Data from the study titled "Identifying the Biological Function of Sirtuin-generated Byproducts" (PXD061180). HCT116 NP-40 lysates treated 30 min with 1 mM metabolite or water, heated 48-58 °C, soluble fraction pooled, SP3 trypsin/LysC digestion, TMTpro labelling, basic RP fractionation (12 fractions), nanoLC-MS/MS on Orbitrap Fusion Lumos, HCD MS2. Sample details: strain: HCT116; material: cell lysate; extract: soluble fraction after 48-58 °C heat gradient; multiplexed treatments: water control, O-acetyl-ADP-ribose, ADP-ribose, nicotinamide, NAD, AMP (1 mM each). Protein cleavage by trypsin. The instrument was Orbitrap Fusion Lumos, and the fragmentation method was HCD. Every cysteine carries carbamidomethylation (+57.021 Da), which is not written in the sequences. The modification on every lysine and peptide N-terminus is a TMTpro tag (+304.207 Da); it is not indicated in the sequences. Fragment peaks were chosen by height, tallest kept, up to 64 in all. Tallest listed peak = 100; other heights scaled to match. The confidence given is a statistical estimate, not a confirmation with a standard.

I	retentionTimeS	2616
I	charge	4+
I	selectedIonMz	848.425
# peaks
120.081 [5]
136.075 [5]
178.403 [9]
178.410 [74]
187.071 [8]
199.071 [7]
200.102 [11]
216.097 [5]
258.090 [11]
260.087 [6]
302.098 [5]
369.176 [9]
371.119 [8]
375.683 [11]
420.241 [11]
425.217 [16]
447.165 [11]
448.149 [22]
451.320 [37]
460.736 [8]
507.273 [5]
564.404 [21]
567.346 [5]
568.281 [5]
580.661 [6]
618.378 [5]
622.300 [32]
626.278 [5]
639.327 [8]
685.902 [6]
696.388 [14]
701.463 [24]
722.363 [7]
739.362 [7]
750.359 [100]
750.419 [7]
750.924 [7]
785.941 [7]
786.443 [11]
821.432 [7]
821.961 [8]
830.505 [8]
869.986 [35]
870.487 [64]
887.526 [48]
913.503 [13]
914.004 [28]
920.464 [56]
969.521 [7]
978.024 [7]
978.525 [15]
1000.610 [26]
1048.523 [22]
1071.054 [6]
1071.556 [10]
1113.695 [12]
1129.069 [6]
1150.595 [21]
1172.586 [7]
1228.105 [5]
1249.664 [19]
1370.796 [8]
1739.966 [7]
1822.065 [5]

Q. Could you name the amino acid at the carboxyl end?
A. The residue is lysine (K).

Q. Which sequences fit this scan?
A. DSDQVAQSDGEESPAAEEQLLGEHIK
How sure: high, 99%
Not ruled out: none close

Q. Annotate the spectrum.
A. 451.320: y1, 564.404: y2, 701.463: y3, 830.505: y4, 887.526: y5, 1000.610: y6, 1113.695: y7, 1370.796: y9, 685.902: y9^2, 750.419: y10^2, 785.941: y11^2, 869.986: y13^2, 913.503: y14^2, 978.024: y15^2, 1071.054: y17^2, 420.241: b1, 507.273: b2, 622.300: b3, 750.359: b4, 920.464: b6, 1048.523: b7, 722.363: a4, 187.071: internal GE, 200.102: internal AQ, 216.097: internal QS, 260.087: internal SDG, 302.098: internal DGE, 369.176: internal PAAE, 626.278: internal PAAEEQ, 750.924: y10^2 isotope, 786.443: y11^2 isotope, 870.487: y13^2 isotope, 914.004: y14^2 isotope, 978.525: y15^2 isotope, 1071.556: y17^2 isotope

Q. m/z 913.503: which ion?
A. m/z 913.503 is assigned as y14^2, that is, the last 14 residues (SPAAEEQLLGEHIK), charge 2+.

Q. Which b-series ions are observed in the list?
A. b1, b2, b3, b4, b6 and b7.